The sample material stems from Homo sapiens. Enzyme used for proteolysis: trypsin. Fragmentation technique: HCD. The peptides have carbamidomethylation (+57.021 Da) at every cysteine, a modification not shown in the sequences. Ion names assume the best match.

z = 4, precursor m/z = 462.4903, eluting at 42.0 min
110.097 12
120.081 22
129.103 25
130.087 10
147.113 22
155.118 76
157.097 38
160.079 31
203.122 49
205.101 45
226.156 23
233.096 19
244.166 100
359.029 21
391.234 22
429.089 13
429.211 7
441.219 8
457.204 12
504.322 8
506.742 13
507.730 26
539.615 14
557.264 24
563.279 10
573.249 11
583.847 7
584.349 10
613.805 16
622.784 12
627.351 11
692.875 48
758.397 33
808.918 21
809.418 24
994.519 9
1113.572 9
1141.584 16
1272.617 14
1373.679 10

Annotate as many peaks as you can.
y1+ +K: 147.113
y2+ +P: 244.166
y3+ +F: 391.234
y4+ +L: 504.322
y10++: 627.351
y11++ +M: 692.875
y12++ +M: 758.397
y13++ +T: 808.918
y13+++: 539.615
b10++: 622.784
y1-H2O+: 129.103
y1-NH3+: 130.087
y2-H2O+: 226.156
a2+: 203.122
internal MT-CO: 205.101
internal MT: 233.096
F immonium: 120.081
y13++ isotope: 809.418

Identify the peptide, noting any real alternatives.
VMTMMIRDHEVLFPK - 0.99

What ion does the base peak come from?
The ion y2+ gives the peak at m/z 244.166; it corresponds to the last 2 residues (PK), charge 1+.

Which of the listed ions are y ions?
y1, y2, y3, y4, y10, y11, y12 and y13.